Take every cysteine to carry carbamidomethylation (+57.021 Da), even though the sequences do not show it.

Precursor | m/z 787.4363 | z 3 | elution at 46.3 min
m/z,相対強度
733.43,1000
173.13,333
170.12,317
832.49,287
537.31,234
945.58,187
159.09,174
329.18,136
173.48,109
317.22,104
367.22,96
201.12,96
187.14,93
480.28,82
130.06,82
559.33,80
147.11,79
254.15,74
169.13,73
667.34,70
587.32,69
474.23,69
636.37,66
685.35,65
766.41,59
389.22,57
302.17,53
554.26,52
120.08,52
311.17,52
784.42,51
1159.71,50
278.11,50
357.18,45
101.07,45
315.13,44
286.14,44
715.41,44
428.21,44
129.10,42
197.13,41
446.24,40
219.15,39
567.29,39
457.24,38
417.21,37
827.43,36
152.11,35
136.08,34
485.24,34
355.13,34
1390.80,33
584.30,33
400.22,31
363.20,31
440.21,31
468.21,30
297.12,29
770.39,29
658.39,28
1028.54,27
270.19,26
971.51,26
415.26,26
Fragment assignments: 147.11: y(1), 317.22: y(3), 480.28: y(4), 537.31: y(5), 636.37: y(6), 733.43: y(7), 367.22: y(7)++, 832.49: y(8), 945.58: y(9), 1159.71: y(10), 1390.80: y(13), 201.12: b(2), 329.18: b(3), 400.22: b(4), 685.35: b(7), 784.42: b(8), 129.10: y(1)-H2O, 658.39: y(12)-H2O++, 311.17: b(3)-H2O, 554.26: b(6)-H2O, 667.34: b(7)-H2O, 766.41: b(8)-H2O, 173.13: a(2), 169.13: int. VP-CO, 197.13: int. VP, 254.15: int. PVG, 278.11: int. GYG, 286.14: int. DGL, 302.17: int. SK(hib), 315.13: int. QAD, 357.18: int. ADGL, 415.26: int. SK(hib)L, 417.21: int. PVGY, 428.21: int. IQAD, 474.23: int. PVGYG, 587.32: int. PVGYGI, 101.07: immonium Q, 136.08: immonium Y, 159.09: immonium W
Best match: SIQADGLVWGSSK(hib)LVPVGYGIK (very likely, 90%)
Elemental formula: C109H174N26O32; Monoisotopic mass: 2359.2787 Da; Share of listed intensity explained: 75%; Bonds covered: 15 of 21; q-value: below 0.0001; Observed mass: 2359.287 Da; Residues whose order the peaks leave open: S1-I2, D5-L7, G10-S12, G20-I21

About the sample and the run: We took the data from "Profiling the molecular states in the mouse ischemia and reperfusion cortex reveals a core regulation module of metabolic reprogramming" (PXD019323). Origin (species): Mus musculus. Enzymatic digestion was performed using trypsin. Run on Q Exactive Plus, fragmented with HCD.